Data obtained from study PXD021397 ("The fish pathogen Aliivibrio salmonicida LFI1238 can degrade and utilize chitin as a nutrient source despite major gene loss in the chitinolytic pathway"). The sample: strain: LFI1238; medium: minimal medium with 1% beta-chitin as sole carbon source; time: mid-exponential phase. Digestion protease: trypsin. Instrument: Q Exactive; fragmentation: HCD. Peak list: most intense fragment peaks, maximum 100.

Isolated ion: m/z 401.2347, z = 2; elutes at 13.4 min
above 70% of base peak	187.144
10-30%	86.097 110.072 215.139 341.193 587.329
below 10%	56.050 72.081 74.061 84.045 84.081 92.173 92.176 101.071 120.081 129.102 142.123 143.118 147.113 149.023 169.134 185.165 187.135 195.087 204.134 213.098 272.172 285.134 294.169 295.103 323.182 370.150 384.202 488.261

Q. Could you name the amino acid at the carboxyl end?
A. That is lysine (K).

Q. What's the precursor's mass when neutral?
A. That works out to 800.455 Da: (m/z − 1.00728) × 2.

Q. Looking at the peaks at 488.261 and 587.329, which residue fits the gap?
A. Subtraction gives 99.068, which matches the residue mass of valine (V) (99.068).

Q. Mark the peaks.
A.
147.11  y1
204.13  y2
341.19  y3
488.26  y4
587.33  y5
294.17  y5^2
215.14  b2
129.10  y1-18
323.18  y3-18
74.06  a1
187.14  a2
195.09  int(HG)
285.13  int(FH)
384.20  int(VFH)
72.08  V immonium
84.08  K-17 immonium
86.10  L/I immonium
110.07  H immonium
120.08  F immonium

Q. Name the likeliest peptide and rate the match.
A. TIVFHGK - 0.99

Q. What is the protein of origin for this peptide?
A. Lipoprotein (VSAL_I0866, B6EHX2), residues 82 to 88.